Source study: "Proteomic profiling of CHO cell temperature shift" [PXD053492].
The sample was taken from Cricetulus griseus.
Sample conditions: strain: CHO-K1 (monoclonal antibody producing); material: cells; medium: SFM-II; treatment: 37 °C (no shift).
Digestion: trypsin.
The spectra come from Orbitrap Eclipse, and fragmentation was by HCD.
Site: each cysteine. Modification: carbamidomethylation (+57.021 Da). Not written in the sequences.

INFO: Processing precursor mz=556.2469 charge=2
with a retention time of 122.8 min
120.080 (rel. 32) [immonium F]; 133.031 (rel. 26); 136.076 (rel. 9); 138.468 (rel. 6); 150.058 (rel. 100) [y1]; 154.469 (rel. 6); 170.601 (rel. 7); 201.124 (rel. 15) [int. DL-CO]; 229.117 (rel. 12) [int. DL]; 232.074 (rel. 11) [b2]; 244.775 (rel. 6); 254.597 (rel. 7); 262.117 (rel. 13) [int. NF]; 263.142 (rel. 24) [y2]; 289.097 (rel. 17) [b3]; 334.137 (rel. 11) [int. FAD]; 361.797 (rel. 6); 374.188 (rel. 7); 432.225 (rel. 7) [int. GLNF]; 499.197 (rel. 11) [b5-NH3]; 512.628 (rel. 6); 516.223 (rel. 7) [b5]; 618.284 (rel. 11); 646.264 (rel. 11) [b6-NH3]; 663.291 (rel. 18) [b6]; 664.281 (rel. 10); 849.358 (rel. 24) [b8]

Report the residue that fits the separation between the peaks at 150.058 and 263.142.
The step is 113.084; leucine or isoleucine (L/I) has residue mass 113.084 and matches it.

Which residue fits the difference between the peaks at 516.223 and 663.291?
The observed gap, 147.068, agrees with the residue mass of phenylalanine (F), 147.068.

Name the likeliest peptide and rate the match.
ACGLNFADLM (firm)

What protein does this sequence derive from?
Synaptic vesicle membrane protein VAT-1 homolog (A0A8C2LCW7), residues 98 to 107 (shared; other genes: 1).